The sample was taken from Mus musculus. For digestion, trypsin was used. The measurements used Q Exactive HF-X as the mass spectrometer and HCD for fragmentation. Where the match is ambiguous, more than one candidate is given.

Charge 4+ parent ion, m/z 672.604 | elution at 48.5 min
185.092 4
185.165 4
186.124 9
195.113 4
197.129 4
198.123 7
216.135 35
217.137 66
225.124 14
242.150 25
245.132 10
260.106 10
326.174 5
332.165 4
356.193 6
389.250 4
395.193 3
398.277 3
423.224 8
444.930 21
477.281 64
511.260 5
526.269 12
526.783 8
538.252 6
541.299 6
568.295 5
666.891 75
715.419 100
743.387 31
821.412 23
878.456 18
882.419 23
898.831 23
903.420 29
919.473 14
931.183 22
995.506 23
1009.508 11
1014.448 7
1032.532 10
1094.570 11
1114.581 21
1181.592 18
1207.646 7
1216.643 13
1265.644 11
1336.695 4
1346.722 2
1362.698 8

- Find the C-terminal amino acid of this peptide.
  K (lysine).

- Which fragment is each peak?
  423.224 -> y3 +FEK | 538.252 -> y4 +D | 882.419 -> y7 +SKE | 995.506 -> y8 +L | 1094.570 -> y9 +V | 1207.646 -> y10 +L | 1336.695 -> y11 +E | 1009.508 -> y17^2 | 1114.581 -> y19^2 +PI | 743.387 -> y19^3 | 245.132 -> b2 +MI | 332.165 -> b3 +S | 217.137 -> a2 | 326.174 -> internal PID | 541.299 -> internal PIDSK

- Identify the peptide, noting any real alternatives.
  1. MISKPIDSKDVHELVLSKEDFEK [99%]

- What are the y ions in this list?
  y3, y4, y7, y8, y9, y10, y11, y17 and y19.

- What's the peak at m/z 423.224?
  m/z 423.224 is identified as y3, representing the last 3 residues (FEK), charge 1+.

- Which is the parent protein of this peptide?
  Structural maintenance of chromosomes flexible hinge domain-containing protein 1 (Smchd1, Q6P5D8), residues 252 to 274.